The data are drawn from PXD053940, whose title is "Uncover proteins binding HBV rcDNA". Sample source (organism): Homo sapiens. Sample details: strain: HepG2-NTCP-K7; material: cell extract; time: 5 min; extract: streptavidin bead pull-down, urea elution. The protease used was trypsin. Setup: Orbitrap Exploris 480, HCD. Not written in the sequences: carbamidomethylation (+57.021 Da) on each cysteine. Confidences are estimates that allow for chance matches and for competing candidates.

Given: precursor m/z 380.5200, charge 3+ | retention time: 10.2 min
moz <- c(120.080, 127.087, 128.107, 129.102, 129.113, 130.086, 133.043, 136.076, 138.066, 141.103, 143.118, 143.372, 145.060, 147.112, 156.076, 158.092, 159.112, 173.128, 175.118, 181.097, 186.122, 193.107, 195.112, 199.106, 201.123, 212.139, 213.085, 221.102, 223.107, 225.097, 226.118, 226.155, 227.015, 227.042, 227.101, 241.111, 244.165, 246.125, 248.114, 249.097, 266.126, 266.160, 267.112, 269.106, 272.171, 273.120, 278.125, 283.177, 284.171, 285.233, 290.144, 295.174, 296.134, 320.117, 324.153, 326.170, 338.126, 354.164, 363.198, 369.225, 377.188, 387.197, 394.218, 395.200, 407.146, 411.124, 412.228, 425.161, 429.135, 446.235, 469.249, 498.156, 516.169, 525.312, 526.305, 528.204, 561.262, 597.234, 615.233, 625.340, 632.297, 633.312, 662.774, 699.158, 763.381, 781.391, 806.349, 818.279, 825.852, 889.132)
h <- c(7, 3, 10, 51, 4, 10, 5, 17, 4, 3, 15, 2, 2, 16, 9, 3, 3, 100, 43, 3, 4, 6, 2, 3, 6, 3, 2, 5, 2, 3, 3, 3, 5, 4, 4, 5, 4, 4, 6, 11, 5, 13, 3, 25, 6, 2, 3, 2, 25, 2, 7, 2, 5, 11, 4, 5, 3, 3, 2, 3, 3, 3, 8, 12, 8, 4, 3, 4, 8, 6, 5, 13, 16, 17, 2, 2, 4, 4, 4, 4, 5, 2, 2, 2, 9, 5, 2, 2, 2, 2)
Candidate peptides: {"HMCSVLQHK": "99%"}
Modified residues: only the fixed ones | Formula: C47H78N16O13S2 | Theoretical neutral mass: 1138.5376 Da | Intensity explained: 34% | Species: Homo sapiens | Stretches of unproven order: H1-M2
Ions assigned:
y1	147.112
y2	284.171
y3	412.228
y4	525.312
b2	269.106
b3	429.135
b4	516.169
b5	615.233
y1-H2O	129.102
y1-NH3	130.086
y2-H2O	266.160
y3-H2O	394.218
y3-NH3	395.200
b3-H2O	411.124
b4-H2O	498.156
a2	241.111
immonium C(cam)	133.043